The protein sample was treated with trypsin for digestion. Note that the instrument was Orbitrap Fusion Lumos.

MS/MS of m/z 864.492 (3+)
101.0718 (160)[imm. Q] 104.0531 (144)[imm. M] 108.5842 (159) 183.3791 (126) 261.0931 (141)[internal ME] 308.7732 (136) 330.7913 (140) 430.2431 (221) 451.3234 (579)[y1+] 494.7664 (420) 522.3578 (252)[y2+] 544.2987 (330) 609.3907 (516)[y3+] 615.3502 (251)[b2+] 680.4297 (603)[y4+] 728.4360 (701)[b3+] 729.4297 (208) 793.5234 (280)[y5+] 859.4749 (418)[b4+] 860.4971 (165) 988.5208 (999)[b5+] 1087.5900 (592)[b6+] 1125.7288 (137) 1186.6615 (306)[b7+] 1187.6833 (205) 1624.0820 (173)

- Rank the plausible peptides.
  1) (tmtpro)-FYLMEVVAQDGGALLASAK(tmtpro) | 0.99

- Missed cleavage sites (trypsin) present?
  It has none.

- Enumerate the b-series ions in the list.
  b2, b3, b4, b5, b6 and b7.

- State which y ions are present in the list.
  y1, y2, y3, y4 and y5.

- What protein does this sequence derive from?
  Protocadherin gamma A5 (Pcdhga5, Q91XY3), residues 314 to 332.